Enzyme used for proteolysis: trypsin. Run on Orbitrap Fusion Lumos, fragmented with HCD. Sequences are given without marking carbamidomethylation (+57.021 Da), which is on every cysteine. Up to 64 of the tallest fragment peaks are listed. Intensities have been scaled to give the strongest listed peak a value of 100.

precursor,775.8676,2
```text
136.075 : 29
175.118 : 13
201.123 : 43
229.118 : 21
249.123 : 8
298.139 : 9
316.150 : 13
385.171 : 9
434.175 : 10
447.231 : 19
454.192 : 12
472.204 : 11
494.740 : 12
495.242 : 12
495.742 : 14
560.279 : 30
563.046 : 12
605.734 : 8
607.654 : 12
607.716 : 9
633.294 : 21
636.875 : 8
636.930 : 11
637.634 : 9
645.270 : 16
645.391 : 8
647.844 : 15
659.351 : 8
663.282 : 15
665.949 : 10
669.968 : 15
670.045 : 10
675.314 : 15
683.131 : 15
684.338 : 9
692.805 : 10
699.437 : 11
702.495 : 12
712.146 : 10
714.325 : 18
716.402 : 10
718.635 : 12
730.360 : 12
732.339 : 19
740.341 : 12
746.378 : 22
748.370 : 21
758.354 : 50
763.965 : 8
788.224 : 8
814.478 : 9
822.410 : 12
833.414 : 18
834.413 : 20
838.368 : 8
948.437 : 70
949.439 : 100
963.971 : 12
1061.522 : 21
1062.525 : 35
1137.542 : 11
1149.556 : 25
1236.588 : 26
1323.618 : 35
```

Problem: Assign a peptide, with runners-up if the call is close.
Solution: DISSSLN[+0.9840]SLADSNAR, probability 99%

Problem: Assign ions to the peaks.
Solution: y1 175.118, y4 447.231, y6 633.294, y7 746.378, y8 833.414, y9 948.437, y10 1061.522, b2 229.118, b3 316.150, b3-H2O 298.139, b4-H2O 385.171, b5-H2O 472.204, a2 201.123

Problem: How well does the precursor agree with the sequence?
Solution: The calculated m/z is 775.8683, so the error is -0.9 ppm.

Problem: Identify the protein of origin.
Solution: Metastasis-associated protein MTA2 (MTA2, O94776), residues 50 to 64.

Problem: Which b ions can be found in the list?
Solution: b2 and b3.

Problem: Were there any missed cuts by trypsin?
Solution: It has none.